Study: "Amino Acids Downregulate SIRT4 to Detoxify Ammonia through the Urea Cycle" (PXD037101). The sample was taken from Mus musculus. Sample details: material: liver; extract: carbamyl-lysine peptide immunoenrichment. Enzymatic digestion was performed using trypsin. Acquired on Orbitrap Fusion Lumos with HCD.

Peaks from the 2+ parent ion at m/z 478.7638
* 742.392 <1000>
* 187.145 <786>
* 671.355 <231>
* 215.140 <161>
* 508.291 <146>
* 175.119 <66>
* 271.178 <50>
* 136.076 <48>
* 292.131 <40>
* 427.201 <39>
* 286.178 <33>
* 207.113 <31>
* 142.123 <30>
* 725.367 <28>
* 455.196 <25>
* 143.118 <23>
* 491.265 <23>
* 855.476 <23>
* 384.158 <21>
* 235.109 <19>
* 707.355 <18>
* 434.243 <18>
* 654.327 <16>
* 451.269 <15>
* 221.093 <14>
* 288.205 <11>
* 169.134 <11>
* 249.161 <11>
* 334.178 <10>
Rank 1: TIAYGYIR
Reliability: firm, 99%
Modified residues: none; Elemental formula: C45H69N11O12; Calculated mass: 955.5127 Da; Error: +0.3 ppm; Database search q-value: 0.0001; Source protein: Sarcosine dehydrogenase, mitochondrial (Sardh, Q99LB7); Residues: 865-872; Protein's organism: Mus musculus; Measured neutral mass: 955.513 Da; Residues whose order the peaks leave open: none
Interpreted peaks:
* 742.392 <1000> "y6"
* 187.145 <786> "a2"
* 671.355 <231> "y5"
* 215.140 <161> "b2"
* 508.291 <146> "y4"
* 175.119 <66> "y1"
* 271.178 <50> "y2-NH3"
* 136.076 <48> "immonium Y"
* 292.131 <40> "int AYG"
* 427.201 <39> "?"
* 286.178 <33> "b3"
* 207.113 <31> "int AY-CO"
* 142.123 <30> "?"
* 725.367 <28> "y6-NH3"
* 455.196 <25> "int AYGY"
* 143.118 <23> "?"
* 491.265 <23> "y4-NH3"
* 855.476 <23> "y7"
* 384.158 <21> "int YGY"
* 235.109 <19> "int AY"
* 707.355 <18> "?"
* 434.243 <18> "y3-NH3"
* 654.327 <16> "y5-NH3"
* 451.269 <15> "y3"
* 221.093 <14> "int YG"
* 288.205 <11> "y2"
* 169.134 <11> "?"
* 249.161 <11> "?"
* 334.178 <10> "int GYI"